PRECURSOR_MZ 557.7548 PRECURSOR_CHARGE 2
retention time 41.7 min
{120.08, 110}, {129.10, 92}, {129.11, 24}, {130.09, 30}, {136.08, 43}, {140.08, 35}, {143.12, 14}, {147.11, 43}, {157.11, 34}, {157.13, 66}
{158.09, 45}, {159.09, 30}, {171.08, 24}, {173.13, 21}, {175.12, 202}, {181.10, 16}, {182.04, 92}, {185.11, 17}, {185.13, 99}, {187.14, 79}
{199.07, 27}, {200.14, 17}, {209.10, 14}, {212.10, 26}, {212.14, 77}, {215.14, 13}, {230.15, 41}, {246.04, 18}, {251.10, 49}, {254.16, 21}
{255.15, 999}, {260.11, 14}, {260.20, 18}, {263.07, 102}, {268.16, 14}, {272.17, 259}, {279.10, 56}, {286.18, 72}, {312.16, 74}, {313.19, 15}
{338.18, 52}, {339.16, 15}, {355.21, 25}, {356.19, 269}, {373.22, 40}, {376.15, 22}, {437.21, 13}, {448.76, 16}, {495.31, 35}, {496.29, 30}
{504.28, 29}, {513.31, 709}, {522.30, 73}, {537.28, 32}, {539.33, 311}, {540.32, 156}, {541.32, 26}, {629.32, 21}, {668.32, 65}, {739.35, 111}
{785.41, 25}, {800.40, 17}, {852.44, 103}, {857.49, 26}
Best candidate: DM(ox)LAMAQYR 0.90
Elemental formula: C46H75N13O15S2
Monoisotopic mass: 1113.4947 Da
Error: +0.3 ppm
Matched intensity: 16%
Bond coverage: 5 of 8
Source protein: Vitellogenin domain-containing protein (pum2, A0A8C4GTF6)
Location: 406-414
Organism: Dicentrarchus labrax
Neutral mass: 1113.495 Da
Stretches of unproven order: D1-M2, M5-Q7
Assignments: 175.12 (y1) | 739.35 (y6) | 852.44 (y7) | 263.07 (b2) | 668.32 (y5) | 338.18 (y2) | 158.09 (y1-NH3) | 136.08 (immonium Y) | 157.11 (y1-H2O) | 199.07 (b2-CH4SO) | 129.11 (immonium R) | 376.15 (b3)

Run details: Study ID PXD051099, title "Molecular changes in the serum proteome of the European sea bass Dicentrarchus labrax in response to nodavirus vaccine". Source organism: Dicentrarchus labrax. The sample: material: blood serum. Protein cleavage by trypsin. Instrument used: Orbitrap Exploris 480.